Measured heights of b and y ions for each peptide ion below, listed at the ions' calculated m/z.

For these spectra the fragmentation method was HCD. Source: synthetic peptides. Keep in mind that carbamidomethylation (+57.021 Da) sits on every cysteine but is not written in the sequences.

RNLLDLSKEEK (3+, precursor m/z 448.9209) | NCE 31
961.520|2 <y8>
940.557|2 <b8>
848.436|25 <y7>
812.462|11 <b7>
733.409|15 <y6>
725.430|15 <b6>
620.325|52 <y5>
612.346|100 <b5>
599.825|8 <b10^2+>
535.304|18 <b9^2+>
533.293|16 <y4>
497.319|16 <b4>
481.264|3 <y8^2+>
424.722|6 <y7^2+>
405.198|11 <y3>
384.235|88 <b3>
367.208|28 <y6^2+>
310.666|10 <y5^2+>
276.155|12 <y2>
271.151|17 <b2>
267.150|2 <y4^2+>
249.163|5 <b4^2+>
147.113|28 <y1>

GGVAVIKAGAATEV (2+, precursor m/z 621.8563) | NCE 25
1125.626|10 <b13>
1029.594|25 <y11>
996.584|25 <b12>
958.557|41 <y10>
895.536|22 <b11>
859.488|91 <y9>
824.499|13 <b10>
753.462|8 <b9>
746.404|45 <y8>
696.440|8 <b8>
625.403|3 <b7>
618.309|10 <y7>
563.317|11 <b13^2+>
547.272|3 <y6>
515.301|2 <y11^2+>
498.795|12 <b12^2+>
497.308|36 <b6>
479.782|1 <y10^2+>
448.272|5 <b11^2+>
419.214|5 <y4>
384.224|91 <b5>
348.177|21 <y3>
285.156|100 <b4>
247.129|23 <y2>
214.119|58 <b3>
118.086|10 <y1>

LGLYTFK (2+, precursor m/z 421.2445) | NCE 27
728.398|100 <y6>
671.376|26 <y5>
558.292|25 <y4>
395.229|13 <y3>
336.192|3 <y5^2+>
294.181|11 <y2>
284.197|3 <b3>
171.113|14 <b2>
147.113|5 <y1>

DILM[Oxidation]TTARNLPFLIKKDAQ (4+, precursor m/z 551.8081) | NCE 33
1059.620|8 <y9>
962.567|5 <y8>
932.011|4 <y16^2+>
858.494|24 <y15^2+>
815.499|10 <y7>
807.970|6 <y14^2+>
757.446|4 <y13^2+>
721.928|2 <y12^2+>
702.414|18 <y6>
691.333|1 <b6>
663.040|4 <b17^3+>
659.371|100 <y17^3+>
621.677|42 <y16^3+>
589.330|17 <y5>
572.665|18 <y15^3+>
538.982|3 <y14^3+>
530.313|22 <y9^2+>
505.300|1 <y13^3+>
461.235|9 <y4>
408.253|7 <y7^2+>
351.711|4 <y6^2+>
342.202|3 <b3>
229.118|30 <b2>
218.114|3 <y2>
147.076|26 <y1>

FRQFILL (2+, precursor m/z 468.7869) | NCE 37
805.472|8 <b6>
692.388|67 <b5>
579.304|100 <b4>
432.235|47 <b3>
403.240|5 <b6^2+>
304.177|6 <b2>
290.156|5 <b4^2+>
245.186|23 <y2>
132.102|50 <y1>

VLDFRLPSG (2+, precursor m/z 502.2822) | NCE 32
904.489|25 <y8>
791.405|100 <y7>
744.440|4 <b6>
676.378|44 <y6>
631.356|5 <b5>
529.309|5 <y5>
373.208|2 <y4>
328.187|2 <b3>
265.158|3 <y5^2+>
260.124|8 <y3>
213.160|11 <b2>

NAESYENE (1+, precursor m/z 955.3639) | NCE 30
694.268|18 <b6>
565.225|11 <b5>
402.162|47 <b4>
391.146|21 <y3>
315.130|93 <b3>
262.103|64 <y2>
186.087|100 <b2>

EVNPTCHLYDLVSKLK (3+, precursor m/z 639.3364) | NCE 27
1215.710|2 <y10>
1078.651|1 <y9>
965.567|6 <y8>
893.980|2 <y15^2+>
844.445|77 <y14^2+>
802.503|7 <y7>
787.424|100 <y13^2+>
738.898|12 <y12^2+>
688.374|10 <y11^2+>
687.476|6 <y6>
608.358|2 <y10^2+>
574.392|9 <y5>
557.753|1 <b9^2+>
483.287|1 <y8^2+>
475.324|9 <y4>
401.755|2 <y7^2+>
388.292|1 <y3>
344.242|3 <y6^2+>
343.161|4 <b3>
260.197|4 <y2>
229.118|15 <b2>
147.113|8 <y1>

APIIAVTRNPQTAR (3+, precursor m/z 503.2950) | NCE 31
718.920|11 <y13^2+>
686.358|2 <y6>
670.394|56 <y12^2+>
613.852|100 <y11^2+>
572.315|2 <y5>
557.310|64 <y10^2+>
521.791|16 <y9^2+>
472.257|6 <y8^2+>
421.733|1 <y7^2+>
395.265|4 <b4>
282.181|7 <b3>
175.119|2 <y1>
169.097|14 <b2>

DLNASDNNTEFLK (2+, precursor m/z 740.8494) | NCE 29
1252.580|27 <y11>
1138.537|43 <y10>
1067.500|100 <y9>
980.468|40 <y8>
865.441|22 <y7>
751.398|10 <y6>
730.300|2 <b7>
637.356|9 <y5>
626.794|2 <y11^2+>
536.308|9 <y4>
501.230|3 <b5>
414.198|21 <b4>
407.265|19 <y3>
343.161|47 <b3>
260.197|14 <y2>
229.118|40 <b2>
147.113|17 <y1>

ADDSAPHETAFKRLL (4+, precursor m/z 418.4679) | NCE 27
1114.637|2 <y9>
977.578|8 <y8>
848.535|7 <y7>
747.488|2 <y6>
742.896|4 <y13^2+>
685.383|29 <y12^2+>
641.867|22 <y11^2+>
606.348|100 <y10^2+>
557.822|27 <y9^2+>
533.942|12 <y14^3+>
529.382|5 <y4>
495.600|17 <y13^3+>
489.293|4 <y8^2+>
457.258|11 <y12^3+>
428.247|8 <y11^3+>
424.771|3 <y7^2+>
404.568|37 <y10^3+>
401.287|3 <y3>
372.217|5 <y9^3+>
338.729|3 <y5^2+>
302.098|2 <b3>
187.071|11 <b2>
132.102|2 <y1>

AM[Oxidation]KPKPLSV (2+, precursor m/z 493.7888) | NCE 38
869.491|2 <b8>
782.459|4 <b7>
768.498|39 <y7>
640.403|63 <y6>
572.323|5 <b5>
543.350|18 <y5>
458.270|4 <y8^2+>
415.255|100 <y4>
384.753|4 <y7^2+>
347.175|3 <b3>
318.202|5 <y3>
286.665|1 <b5^2+>
219.080|23 <b2>
205.118|51 <y2>
118.086|22 <y1>